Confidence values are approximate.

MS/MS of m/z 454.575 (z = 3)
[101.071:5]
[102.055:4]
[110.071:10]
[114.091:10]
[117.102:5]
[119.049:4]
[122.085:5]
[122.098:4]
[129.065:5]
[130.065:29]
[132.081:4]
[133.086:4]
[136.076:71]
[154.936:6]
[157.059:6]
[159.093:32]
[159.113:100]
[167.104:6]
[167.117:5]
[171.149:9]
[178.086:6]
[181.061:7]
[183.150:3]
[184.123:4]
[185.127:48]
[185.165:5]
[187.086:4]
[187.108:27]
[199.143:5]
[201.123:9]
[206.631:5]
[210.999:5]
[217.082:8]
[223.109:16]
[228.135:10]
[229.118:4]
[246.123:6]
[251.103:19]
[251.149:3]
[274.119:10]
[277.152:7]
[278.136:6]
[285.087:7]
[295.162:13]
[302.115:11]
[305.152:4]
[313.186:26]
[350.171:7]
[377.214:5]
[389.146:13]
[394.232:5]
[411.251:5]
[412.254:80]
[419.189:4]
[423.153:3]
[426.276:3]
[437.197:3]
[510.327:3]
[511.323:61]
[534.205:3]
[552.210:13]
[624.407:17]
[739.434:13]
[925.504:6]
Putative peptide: SVYSWDIVVQR[Label:13C(6)15N(4)], confident
Matched intensity: 74%
Backbone bonds with an ion: 8 of 10
Residues whose order the peaks leave open: S1-V2, S4-W5
Interpreted peaks: {"imm Q": 101.071, "imm Y": 136.076, "imm W": 159.093, "a2": 159.113, "y1-H2O": 167.117, "int VV-CO": 171.149, "y1": 185.127, "b2": 187.108, "int VV": 199.143, "int DI-CO": 201.123, "y3++": 206.631, "int YS-CO": 223.109, "int VQ": 228.135, "int DI": 229.118, "int SW-CO": 246.123, "int YS": 251.103, "int SW": 274.119, "int WD": 302.115, "y2": 313.186, "b3": 350.171, "int SWD": 389.146, "y3": 412.254, "b4-H2O": 419.189, "y4": 511.323, "int YSWD": 552.210, "y5": 624.407, "y6": 739.434}

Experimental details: organism=Homo sapiens. Experimental condition: strain: HEK293; material: cells; extract: streptavidin pulldown; silac mix: light naive cells vs heavy SBP-tagged eIF4A1-expressing cells. Proteins were cut into peptides with trypsin. The mass spectrometer was Q Exactive.